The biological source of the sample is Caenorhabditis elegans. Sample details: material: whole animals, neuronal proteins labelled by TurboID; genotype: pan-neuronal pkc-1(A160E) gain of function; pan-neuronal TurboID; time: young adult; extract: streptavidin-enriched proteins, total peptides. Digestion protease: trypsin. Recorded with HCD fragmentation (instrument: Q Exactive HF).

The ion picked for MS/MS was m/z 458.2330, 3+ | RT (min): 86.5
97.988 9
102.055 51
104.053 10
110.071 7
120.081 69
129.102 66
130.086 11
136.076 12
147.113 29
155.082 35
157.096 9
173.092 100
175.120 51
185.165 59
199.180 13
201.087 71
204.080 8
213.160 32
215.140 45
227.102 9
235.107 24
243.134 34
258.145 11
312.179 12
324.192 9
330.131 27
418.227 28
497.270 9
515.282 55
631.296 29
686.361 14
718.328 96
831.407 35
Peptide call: AEEIVISGN(+0.98)FHR
Conf.: good, 95%
Modified residues: deamidation on N9
Elemental formula: C60H93N17O20
Precursor error: -0.8 ppm
Intensity explained: 68%
Backbone bonds with an ion: 7 of 11
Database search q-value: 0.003
Protein match: Large ribosomal subunit protein uL13 (rpl-13A, Q27389)
Residues: 39-50
Taxon: Caenorhabditis elegans
Marked peaks:
- imm(E), 102.055
- imm(H), 110.071
- imm(F), 120.081
- a2, 173.092
- y1, 175.120
- int IV-CO, 185.165
- b2, 201.087
- int IV, 213.160
- int EI-CO, 215.140
- int EI, 243.134
- int ISG, 258.145
- y2, 312.179
- b3, 330.131
- y5, 631.296
- y6, 718.328
- y7, 831.407